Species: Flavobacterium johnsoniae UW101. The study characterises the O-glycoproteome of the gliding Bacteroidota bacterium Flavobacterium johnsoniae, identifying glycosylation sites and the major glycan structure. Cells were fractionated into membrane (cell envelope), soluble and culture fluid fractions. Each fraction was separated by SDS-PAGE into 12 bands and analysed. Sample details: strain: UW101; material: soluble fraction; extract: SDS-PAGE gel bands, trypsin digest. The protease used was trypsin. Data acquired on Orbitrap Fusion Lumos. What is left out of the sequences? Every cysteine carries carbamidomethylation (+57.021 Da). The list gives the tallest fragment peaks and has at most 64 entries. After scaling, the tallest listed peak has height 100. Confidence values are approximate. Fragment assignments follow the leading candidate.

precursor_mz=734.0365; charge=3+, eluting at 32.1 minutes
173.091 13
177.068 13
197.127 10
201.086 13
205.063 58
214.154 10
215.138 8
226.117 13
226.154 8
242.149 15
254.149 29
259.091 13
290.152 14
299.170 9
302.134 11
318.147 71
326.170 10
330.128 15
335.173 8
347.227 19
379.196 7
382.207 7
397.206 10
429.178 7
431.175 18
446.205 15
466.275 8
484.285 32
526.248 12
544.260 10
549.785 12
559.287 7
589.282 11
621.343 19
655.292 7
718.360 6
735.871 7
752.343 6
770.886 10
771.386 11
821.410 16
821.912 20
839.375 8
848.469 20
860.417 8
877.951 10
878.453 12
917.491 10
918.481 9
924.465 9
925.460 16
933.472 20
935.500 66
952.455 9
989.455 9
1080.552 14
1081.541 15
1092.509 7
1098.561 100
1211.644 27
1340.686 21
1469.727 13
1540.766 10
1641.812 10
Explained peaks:
- 347.227: y3+
- 484.285: y4+
- 621.343: y5+
- 848.469: y7+
- 935.500: y8+
- 1098.561: y9+
- 549.785: y9++
- 1211.644: y10+
- 1340.686: y11+
- 1469.727: y12+
- 1540.766: y13+
- 770.886: y13++
- 1641.812: y14+
- 821.410: y14++
- 877.951: y15++
- 205.063: b2+
- 318.147: b3+
- 446.205: b4+
- 559.287: b5+
- 860.417: b8+
- 989.455: b9+
- 466.275: y4-H2O+
- 718.360: y6-NH3+
- 917.491: y8-H2O+
- 918.481: y8-NH3+
- 1080.552: y9-H2O+
- 1081.541: y9-NH3+
- 933.472: y16-NH3++
- 254.149: b3-CH4SO+
- 382.207: b4-CH4SO+
- 429.178: b4-NH3+
- 925.460: b9-CH4SO+
- 177.068: a2+
- 290.152: a3+
- 173.091: TA internal
- 197.127: LT-H2O internal
- 201.086: AE internal
- 214.154: LQ-CO internal
- 215.138: LT internal
- 242.149: LQ internal
- 259.091: EE internal
- 299.170: GLQ internal
- 302.134: TAE internal
- 330.128: AEE internal
- 431.175: TAEE internal
- 771.386: y13++ 13C
- 821.912: y14++ 13C
- 878.453: y15++ 13C
Call: M[Oxidation]GLQLTAEEIYSINHHSLK
Conf.: 99%
Theoretical neutral mass: 2199.0994 Da
Precursor error: -5.3 ppm
Share of listed intensity explained: 86%
Bond coverage: 14 of 18
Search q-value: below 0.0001
Source protein: Dipeptidyl-peptidase (Fjoh_0416, A5FMW8)
Residues: 40-58
Observed mass: 2199.088 Da